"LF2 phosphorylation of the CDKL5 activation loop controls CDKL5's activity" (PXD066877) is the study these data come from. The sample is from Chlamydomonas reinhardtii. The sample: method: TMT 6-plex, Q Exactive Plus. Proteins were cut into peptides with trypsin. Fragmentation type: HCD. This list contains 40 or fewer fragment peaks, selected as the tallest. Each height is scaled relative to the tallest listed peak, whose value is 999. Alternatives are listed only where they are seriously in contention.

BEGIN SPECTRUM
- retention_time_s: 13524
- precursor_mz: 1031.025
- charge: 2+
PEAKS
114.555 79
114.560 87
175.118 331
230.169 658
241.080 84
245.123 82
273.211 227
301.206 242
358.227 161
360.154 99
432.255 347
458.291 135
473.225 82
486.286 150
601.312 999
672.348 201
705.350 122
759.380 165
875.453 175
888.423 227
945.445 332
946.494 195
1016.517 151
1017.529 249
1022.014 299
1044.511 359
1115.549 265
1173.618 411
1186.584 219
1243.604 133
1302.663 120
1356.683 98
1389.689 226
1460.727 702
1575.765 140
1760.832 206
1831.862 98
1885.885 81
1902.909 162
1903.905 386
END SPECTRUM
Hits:
- [TMT6plex]-AGQDASEGVAAGLGSEAVSR: 0.99
Formula: C81[13C]4H142N25[15N]O33
Theoretical neutral mass: 2060.0337 Da
Intensity explained: 88%
Bond coverage: 15 of 19
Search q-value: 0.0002
Measured neutral mass: 2060.035 Da
Residues whose order the peaks leave open: G14-E16, A17-S19
Peak labels: 175.118 [y1], 432.255 [y4], 705.350 [y7], 875.453 [y9], 946.494 [y10], 1017.529 [y11], 1173.618 [y13], 1302.663 [y14], 1389.689 [y15], 1460.727 [y16], 1575.765 [y17], 1760.832 [y19], 301.206 [b1], 358.227 [b2], 486.286 [b3], 601.312 [b4], 672.348 [b5], 759.380 [b6], 888.423 [b7], 945.445 [b8], 1044.511 [b9], 1115.549 [b10], 1186.584 [b11], 1243.604 [b12], 1356.683 [b13], 245.123 [y2-NH3], 273.211 [a1], 458.291 [a3], 1016.517 [a9], 1022.014 [precursor-H2O 2+], 230.169 [cleaved tag]